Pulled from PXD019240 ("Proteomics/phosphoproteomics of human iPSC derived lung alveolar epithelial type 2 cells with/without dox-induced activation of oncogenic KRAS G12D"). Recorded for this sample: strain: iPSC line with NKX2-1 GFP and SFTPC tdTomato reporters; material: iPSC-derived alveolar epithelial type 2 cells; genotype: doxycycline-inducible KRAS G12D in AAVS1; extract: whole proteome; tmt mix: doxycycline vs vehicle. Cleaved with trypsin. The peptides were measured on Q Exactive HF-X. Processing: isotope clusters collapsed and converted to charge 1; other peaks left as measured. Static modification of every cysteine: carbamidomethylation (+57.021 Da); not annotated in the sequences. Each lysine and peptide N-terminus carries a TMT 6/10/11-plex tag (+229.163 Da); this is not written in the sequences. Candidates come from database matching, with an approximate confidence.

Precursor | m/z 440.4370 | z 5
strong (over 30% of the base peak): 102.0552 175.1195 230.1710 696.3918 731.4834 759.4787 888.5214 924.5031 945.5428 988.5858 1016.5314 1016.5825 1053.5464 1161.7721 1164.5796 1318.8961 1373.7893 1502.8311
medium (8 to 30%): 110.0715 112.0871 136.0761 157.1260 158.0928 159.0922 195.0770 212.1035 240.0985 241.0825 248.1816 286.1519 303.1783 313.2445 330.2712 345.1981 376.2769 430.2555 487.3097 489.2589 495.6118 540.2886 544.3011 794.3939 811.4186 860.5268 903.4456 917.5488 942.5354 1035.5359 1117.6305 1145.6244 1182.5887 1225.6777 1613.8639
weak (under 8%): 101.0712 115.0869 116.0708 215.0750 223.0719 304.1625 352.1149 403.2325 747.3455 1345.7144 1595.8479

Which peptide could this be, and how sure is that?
{"DGKEGAEEIDRHVER": 0.99}

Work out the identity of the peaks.
b5 945.5428; b3 759.4787; whole tag 230.1710; y1 175.1195; E immonium 102.0552; b4 888.5214; a6 988.5858; y8 1053.5464; y5 696.3918; y7 924.5031; a3 731.4834; y9-H2O 1164.5796; b6 1016.5825; y9 1182.5887; a4 860.5268; y6 811.4186; y8-H2O 1035.5359; H immonium 110.0715; b7 1145.6244; y2-H2O 286.1519; a5 917.5488; y4 540.2886; y6-NH3 794.3939; R-NH3 immonium 112.0871; a7 1117.6305; b1 345.1981; internal KE 487.3097; y1-NH3 158.0928; y2 304.1625; y3 403.2325